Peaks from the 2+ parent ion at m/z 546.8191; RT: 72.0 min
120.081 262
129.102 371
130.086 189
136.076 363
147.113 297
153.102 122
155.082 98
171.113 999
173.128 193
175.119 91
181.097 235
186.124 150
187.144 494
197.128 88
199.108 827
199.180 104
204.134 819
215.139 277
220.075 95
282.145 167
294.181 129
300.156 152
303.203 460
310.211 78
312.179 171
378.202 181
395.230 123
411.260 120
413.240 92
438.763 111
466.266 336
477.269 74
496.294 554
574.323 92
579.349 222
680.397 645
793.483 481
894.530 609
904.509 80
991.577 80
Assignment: TPTLTLYVGK
Confidence: high, 99%
Intensity explained: 85%
Cleavages seen: 9 of 9
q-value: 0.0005
Protein: Haptoglobin (Hp, Q61646)
Peptide ends: one end was not made by the enzyme
Order not fixed by the main ion series: none
Peak labels: 129.10 y1-H2O | 130.09 y1-NH3 | 136.08 immonium Y | 147.11 y1 | 171.11 a2 | 181.10 b2-H2O | 186.12 y2-H2O | 187.14 int(TL-CO) | 197.13 int(TL-H2O) | 199.11 b2 | 204.13 y2 | 215.14 int(TL) | 282.15 b3-H2O | 300.16 b3 | 303.20 y3 | 378.20 int(TLY) | 395.23 b4-H2O | 413.24 b4 | 438.76 y8-H2O++ | 466.27 y4 | 477.27 int(TLYV) | 496.29 y9++ | 579.35 y5 | 680.40 y6 | 793.48 y7 | 894.53 y8 | 991.58 y9

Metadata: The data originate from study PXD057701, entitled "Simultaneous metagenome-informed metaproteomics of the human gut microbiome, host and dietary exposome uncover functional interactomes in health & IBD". Species in the dataset: Homo sapiens and Mus musculus. enzyme=trypsin. Fragmentation method: HCD.